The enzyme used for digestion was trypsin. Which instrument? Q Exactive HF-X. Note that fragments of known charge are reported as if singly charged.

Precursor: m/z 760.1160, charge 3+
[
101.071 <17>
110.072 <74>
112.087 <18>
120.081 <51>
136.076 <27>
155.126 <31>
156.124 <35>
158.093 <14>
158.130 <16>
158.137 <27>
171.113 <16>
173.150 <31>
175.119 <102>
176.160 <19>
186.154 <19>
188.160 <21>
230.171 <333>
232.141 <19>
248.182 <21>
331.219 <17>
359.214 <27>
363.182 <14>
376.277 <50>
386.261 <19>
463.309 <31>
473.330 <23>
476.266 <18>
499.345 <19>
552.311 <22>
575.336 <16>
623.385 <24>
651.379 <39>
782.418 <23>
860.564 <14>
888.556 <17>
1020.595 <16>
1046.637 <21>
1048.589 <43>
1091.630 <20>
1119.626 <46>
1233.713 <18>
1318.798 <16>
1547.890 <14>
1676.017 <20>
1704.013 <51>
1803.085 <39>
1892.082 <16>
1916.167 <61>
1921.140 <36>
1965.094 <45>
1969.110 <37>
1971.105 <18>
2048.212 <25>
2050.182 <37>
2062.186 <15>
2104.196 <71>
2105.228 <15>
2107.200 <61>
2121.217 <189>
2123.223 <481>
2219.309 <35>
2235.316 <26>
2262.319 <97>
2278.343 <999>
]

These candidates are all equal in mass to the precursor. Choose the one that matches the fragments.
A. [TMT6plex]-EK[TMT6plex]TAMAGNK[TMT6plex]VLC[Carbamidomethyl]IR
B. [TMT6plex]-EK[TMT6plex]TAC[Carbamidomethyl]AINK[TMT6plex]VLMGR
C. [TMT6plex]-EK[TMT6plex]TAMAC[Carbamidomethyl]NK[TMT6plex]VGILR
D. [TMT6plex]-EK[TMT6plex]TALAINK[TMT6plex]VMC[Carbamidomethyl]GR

B.

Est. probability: 99%
Annotated peaks: 112.087 Imm-R-17, 158.093 y1-17, 175.119 y1, 230.171 intact tag, 232.141 y2, 331.219 a1, 359.214 b1, 363.182 y3, 476.266 y4, 575.336 y5, 860.564 a4, 888.556 b4, 1020.595 a5, 1046.637 y7, 1048.589 b5, 1091.630 a6, 1119.626 b6, 1676.017 a9, 1704.013 b9, 1803.085 b10, 1916.167 b11, 2278.343 precursor